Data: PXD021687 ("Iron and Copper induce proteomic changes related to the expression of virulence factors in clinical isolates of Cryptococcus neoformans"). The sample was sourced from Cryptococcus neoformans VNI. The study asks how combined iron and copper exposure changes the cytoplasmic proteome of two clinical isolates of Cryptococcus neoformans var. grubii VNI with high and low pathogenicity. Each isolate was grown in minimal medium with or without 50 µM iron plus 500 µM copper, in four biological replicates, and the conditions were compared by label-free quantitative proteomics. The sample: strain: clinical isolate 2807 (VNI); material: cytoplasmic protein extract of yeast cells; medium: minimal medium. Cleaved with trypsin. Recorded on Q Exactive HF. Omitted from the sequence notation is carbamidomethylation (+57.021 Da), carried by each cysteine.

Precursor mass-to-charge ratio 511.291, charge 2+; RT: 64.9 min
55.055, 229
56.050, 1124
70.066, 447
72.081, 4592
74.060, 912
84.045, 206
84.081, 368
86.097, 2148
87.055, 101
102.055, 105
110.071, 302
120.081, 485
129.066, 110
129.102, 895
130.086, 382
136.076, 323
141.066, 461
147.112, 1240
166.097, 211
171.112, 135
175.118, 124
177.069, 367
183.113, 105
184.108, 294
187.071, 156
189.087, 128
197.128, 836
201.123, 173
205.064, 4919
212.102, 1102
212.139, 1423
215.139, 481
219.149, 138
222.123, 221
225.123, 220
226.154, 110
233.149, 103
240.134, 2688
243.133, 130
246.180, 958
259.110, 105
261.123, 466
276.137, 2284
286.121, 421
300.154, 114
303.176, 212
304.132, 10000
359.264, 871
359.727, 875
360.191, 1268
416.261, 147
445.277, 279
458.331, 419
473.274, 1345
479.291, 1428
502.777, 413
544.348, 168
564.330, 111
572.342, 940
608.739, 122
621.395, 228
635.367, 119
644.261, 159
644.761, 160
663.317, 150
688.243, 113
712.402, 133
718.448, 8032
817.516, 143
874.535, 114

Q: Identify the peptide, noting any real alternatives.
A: M[Oxidation]GVPYVIVK (99%)

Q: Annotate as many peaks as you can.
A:
imm. P 70.066
imm. V 72.081
imm. K-NH3 84.081
imm. L/I 86.097
y1-H2O 129.102
y1-NH3 130.086
imm. Y 136.076
b2-CH4SO 141.066
y1 147.112
a2 177.069
int(VP) 197.128
b2 205.064
b3-CH4SO 240.134
y2 246.180
int(PY) 261.123
a3 276.137
b3-H2O 286.121
b3 304.132
y3 359.264
y6 2+ 359.727
int(VPY) 360.191
y4 458.331
int(PYVI) 473.274
prec-CH4SO 2+ 479.291
prec-NH3 2+ 502.777
int(PYVIV) 572.342
y5 621.395
b6 663.317
b7-CH4SO 712.402
y6 718.448
y7 817.516
y8 874.535

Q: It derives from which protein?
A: 60S ribosomal protein L8 (CNAG_05555, J9VX05), residues 175 to 183.

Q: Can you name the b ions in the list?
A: b2, b3 and b6.

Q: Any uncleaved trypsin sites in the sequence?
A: Zero.